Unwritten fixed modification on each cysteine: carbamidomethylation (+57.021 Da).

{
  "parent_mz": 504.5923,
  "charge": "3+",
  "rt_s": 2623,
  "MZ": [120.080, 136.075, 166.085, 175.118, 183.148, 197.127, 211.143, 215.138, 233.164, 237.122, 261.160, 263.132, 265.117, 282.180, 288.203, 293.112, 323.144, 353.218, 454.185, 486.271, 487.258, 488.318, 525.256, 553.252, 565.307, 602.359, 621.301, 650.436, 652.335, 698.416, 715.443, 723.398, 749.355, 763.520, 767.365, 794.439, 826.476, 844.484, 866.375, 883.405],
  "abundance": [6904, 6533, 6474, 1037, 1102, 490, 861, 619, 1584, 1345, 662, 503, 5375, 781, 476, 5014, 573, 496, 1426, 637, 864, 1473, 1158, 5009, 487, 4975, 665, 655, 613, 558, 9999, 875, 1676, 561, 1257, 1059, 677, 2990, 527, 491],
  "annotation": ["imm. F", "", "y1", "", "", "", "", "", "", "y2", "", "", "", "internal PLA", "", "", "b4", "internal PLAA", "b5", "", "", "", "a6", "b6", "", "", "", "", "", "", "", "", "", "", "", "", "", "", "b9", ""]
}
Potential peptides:
1. GAGHMVPTDKPLAAF: 90%
Formula: C68H106N18O19S | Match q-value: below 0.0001 | From protein: Lysosomal protective protein (CTSA, P10619) | Position in protein: 454-468 | Protein's organism: Homo sapiens

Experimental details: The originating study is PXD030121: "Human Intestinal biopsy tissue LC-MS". Material from Homo sapiens was analysed. Recorded for this sample: material: colon biopsy tissue; clinical group: severe ulcerative colitis; treatment: none (no infliximab history). Digested with trypsin. Run on Orbitrap Exploris 480, fragmented with HCD.